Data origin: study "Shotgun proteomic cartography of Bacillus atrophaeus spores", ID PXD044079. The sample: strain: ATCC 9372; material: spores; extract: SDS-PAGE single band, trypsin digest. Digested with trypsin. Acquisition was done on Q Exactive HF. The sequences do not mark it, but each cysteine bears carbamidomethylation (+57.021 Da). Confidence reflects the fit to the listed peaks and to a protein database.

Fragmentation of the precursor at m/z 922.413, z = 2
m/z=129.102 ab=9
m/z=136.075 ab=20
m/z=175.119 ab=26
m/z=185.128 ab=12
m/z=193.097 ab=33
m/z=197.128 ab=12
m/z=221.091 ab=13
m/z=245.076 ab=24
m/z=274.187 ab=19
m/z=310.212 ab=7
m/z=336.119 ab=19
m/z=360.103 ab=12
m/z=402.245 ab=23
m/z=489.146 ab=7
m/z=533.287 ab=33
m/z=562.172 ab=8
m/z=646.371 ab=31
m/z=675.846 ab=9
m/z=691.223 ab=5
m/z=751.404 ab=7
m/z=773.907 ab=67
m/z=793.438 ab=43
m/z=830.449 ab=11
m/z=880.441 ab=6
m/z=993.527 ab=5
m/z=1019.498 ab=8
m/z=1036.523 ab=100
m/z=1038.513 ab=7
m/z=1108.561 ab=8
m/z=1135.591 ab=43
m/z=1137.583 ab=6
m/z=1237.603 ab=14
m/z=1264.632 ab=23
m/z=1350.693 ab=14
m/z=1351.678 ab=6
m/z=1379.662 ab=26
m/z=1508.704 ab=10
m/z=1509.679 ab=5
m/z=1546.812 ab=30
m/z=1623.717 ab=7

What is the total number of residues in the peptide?
15 residues in total.

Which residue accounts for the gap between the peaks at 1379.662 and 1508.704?
The two peaks differ by 129.042; this matches glutamate (E), residue mass 129.043.

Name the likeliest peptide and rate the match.
GYDEDEVNEFLMQVR, almost certain

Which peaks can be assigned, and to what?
{"y1": 175.119, "y2": 274.187, "y3": 402.245, "y4": 533.287, "y5": 646.371, "y6": 793.438, "y8": 1036.523, "y9": 1135.591, "y10": 1264.632, "y11": 1379.662, "y12": 1508.704, "y13": 1623.717, "b2": 221.091, "b3": 336.119, "y8-NH3": 1019.498, "b5-H2O": 562.172, "b6-H2O": 691.223, "a2": 193.097, "int. DE": 245.076, "int. DED": 360.103, "int. DEDE": 489.146, "Y immonium": 136.075}

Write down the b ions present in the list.
b2 and b3.

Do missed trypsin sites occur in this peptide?
The peptide contains none.

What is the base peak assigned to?
m/z 1036.523 is assigned as y8, that is, the last 8 residues (NEFLMQVR), charge 1+.